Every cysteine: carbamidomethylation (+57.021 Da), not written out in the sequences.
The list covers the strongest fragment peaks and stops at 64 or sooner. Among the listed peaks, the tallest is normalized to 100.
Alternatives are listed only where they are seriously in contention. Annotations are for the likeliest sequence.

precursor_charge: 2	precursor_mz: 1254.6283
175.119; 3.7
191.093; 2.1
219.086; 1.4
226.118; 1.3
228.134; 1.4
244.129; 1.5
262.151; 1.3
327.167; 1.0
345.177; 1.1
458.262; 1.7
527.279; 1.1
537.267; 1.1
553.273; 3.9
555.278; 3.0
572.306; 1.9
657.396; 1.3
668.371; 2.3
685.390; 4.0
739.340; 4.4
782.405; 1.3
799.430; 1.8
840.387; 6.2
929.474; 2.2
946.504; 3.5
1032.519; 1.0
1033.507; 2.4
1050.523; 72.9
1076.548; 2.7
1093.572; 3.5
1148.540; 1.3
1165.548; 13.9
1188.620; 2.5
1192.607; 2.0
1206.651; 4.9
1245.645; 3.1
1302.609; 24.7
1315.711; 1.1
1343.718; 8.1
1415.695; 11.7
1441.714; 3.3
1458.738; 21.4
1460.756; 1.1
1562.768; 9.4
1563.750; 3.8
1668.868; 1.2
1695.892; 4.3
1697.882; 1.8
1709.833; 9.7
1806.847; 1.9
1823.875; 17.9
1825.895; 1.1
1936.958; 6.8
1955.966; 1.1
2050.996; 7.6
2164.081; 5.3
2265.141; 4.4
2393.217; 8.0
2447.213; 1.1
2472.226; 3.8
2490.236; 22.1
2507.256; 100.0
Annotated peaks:
- y1, 175.12
- b2-H2O, 226.12
- int(LN), 228.13
- b2, 244.13
- y2, 262.15
- b3-H2O, 327.17
- b3, 345.18
- b4, 458.26
- y4, 553.27
- b5-NH3, 555.28
- b5, 572.31
- a6, 657.40
- b6-NH3, 668.37
- b6, 685.39
- y6, 739.34
- b7-NH3, 782.41
- b7, 799.43
- y7, 840.39
- b8-NH3, 929.47
- b8, 946.50
- y9-H2O, 1032.52
- y9-NH3, 1033.51
- y9, 1050.52
- b9-NH3, 1076.55
- b9, 1093.57
- y10-NH3, 1148.54
- y10, 1165.55
- b10, 1206.65
- y11, 1302.61
- a11, 1315.71
- b11, 1343.72
- y12, 1415.70
- b12-NH3, 1441.71
- b12, 1458.74
- y13, 1562.77
- b14, 1668.87
- y14, 1709.83
- y15-NH3, 1806.85
- y15, 1823.88
- y16, 1936.96
- b17, 1955.97
- y17, 2051.00
- y18, 2164.08
- y19, 2265.14
- y20, 2393.22
Possible peptides:
- DKTLNINFFIHDPITGEQYSR | secure, 99%
Modifications: none; Monoisotopic mass: 2507.2445 Da; Precursor error: -1.0 ppm; Bonds covered: 17 of 20; Protein: Glutamine synthetase (glnA3, A0ABY3Z7X3); Protein positions: 82-102; Taxon: Streptomyces rimosus; Neutral mass: 2507.242 Da

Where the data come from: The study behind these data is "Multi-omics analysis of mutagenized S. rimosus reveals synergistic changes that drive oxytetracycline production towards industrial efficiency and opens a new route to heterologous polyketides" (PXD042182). The sample was sourced from Streptomyces rimosus subsp. rimosus. Sample conditions: material: cells. The digestion used trypsin. What were the spectra measured on? Q Exactive HF. Fragment m/z values are singly charged equivalents where a charge could be assigned, and as recorded otherwise.